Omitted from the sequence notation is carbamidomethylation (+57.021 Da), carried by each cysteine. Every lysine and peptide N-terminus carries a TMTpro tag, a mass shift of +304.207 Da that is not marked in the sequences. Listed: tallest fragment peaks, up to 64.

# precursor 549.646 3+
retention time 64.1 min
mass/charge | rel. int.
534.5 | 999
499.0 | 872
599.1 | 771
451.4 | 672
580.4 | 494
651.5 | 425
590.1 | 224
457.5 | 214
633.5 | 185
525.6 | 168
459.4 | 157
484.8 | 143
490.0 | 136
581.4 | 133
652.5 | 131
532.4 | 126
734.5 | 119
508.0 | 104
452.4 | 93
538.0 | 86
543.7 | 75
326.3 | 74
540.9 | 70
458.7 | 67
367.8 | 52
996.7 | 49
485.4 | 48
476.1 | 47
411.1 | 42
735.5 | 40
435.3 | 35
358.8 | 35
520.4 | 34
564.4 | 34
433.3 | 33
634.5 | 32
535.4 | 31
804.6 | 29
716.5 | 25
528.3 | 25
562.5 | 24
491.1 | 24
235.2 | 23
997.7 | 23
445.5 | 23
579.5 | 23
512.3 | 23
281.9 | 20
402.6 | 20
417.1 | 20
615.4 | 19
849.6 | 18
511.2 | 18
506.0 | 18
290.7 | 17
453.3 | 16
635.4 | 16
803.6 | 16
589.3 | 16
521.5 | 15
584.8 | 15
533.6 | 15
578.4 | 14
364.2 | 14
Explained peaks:
451.4: y1
580.4: y2
651.5: y3
326.3: y3^2+
457.5: y5^2+
508.0: y6^2+
564.4: y7^2+
520.4: b3
633.5: b4
734.5: b5
367.8: b5^2+
996.7: b7
499.0: b7^2+
534.5: b8^2+
599.1: b9^2+
562.5: y2-H2O
716.5: b5-H2O
358.8: b5-H2O^2+
490.0: b7-H2O^2+
525.6: b8-H2O^2+
590.1: b9-H2O^2+
452.4: y1 iso1
521.5: b3 iso1
581.4: y2 iso1
634.5: b4 iso1
652.5: y3 iso1
735.5: b5 iso1
997.7: b7 iso1
Ranked matches: {"GASLTDFAEK": 0.99}
PTMs: only the fixed ones; Formula: C61[13C]14H121N13[15N]4O23; Calculated mass: 1645.9172 Da; Matched intensity: 82%; Backbone bonds with an ion: 6 of 9; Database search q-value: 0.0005; Protein match: Translation initiation factor IF-2 (infB, A0A5P2DWC9); Observed mass: 1645.916 Da

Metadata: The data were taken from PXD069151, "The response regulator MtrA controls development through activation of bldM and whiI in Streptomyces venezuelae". Organism: Streptomyces venezuelae. Conditions of this sample: strain: NRRL B-65442; material: mycelium from agar colonies; time: 5 days; mixed channels: wild type and mtrA deletion, each on MYM agar and R2YE agar; genome: NZ_CP018074.1. The digestion used trypsin. For these measurements the instrument was Orbitrap Eclipse and fragmentation was done by CID. Low-resolution MS/MS; allow 0.5 m/z on fragment masses.